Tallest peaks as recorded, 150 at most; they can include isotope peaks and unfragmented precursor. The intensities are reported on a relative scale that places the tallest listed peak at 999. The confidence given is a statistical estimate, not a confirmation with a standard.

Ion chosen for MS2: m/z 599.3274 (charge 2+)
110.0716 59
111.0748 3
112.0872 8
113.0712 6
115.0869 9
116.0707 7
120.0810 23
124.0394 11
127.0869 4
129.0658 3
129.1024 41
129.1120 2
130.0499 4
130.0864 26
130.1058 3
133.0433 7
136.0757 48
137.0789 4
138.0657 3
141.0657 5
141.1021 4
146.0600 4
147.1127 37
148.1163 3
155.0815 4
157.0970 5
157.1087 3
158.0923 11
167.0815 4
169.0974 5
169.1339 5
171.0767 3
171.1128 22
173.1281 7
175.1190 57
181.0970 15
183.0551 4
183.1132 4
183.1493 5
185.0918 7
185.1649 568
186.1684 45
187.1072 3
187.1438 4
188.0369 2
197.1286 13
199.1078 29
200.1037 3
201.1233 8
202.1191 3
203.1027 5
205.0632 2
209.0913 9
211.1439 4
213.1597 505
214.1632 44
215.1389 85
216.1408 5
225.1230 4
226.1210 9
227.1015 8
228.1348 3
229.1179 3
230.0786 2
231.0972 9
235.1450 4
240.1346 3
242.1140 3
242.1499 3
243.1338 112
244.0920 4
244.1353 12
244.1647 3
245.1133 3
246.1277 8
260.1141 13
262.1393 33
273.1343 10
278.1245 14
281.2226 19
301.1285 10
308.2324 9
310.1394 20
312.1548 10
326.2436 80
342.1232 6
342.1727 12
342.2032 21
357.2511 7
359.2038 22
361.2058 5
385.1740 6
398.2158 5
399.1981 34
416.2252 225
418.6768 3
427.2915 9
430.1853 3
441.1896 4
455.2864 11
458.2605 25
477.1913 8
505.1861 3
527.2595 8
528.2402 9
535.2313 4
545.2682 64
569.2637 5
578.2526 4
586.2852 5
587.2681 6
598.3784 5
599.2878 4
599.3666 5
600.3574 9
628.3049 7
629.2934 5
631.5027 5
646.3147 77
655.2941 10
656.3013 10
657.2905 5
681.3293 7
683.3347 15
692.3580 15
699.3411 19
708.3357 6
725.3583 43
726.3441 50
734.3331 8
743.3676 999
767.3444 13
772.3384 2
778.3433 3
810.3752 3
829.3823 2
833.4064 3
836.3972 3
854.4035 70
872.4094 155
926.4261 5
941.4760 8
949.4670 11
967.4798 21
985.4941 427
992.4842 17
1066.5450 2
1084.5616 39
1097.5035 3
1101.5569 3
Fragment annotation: 175.12 y1 +R | 359.20 y3 +PS | 416.23 y4 +G | 545.27 y5 +E | 273.13 y5^2+ | 646.31 y6 +T | 743.37 y7 +P | 872.41 y8 +E | 985.49 y9 +L | 1084.56 y10 +V | 213.16 b2 +IV | 326.24 b3 +L | 455.29 b4 +E | 157.11 y1-18 | 158.09 y1-17 | 398.22 y4-18 | 399.20 y4-17 | 527.26 y5-18 | 528.24 y5-17 | 628.30 y6-18 | 629.29 y6-17 | 725.36 y7-18 | 726.34 y7-17 | 854.40 y8-18 | 967.48 y9-18 | 1066.55 y10-18 | 308.23 b3-18 | 185.16 a2 | 427.29 a4 | 127.09 int(GP-28) | 155.08 int(GP) | 157.10 int(PS-28) | 167.08 int(PS-18) | 171.11 int(PT-28) | 181.10 int(PT-18) | 185.09 int(PS) | 199.11 int(PT) | 203.10 int(TE-28) | 209.09 int(EP-18) | 215.14 int(LE-28) | 225.12 int(LE-18) | 227.10 int(EP) | 231.10 int(TE) | 242.11 int(GPS) | 243.13 int(LE) | 342.20 int(VLE) | 385.17 int(PTEG) | 112.09 imm R-17 | 129.11 imm R | 186.17 a2 M+1 | 214.16 b2 M+1 | 216.14 int(LE-28) M+1 | 244.14 int(LE) M+1
Best candidate: IVLEPTEGPSR
Est. probability: 0.99
Modified residues: none
Formula: C52H88N14O18
Calculated mass: 1196.6401 Da
Precursor error: +0.1 ppm
Explained intensity: 82%
Neutral mass: 1196.640 Da

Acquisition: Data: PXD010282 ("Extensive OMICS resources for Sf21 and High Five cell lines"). The study covers Spodoptera frugiperda and Trichoplusia ni. Sample details: strain: Sf21; material: cells; extract: tryptic peptides, high pH reversed-phase prefractionated; method: MaxQuant Andromeda peak list, HCD FTMS. The sample was digested using trypsin. Note that fragments of known charge are reported as if singly charged.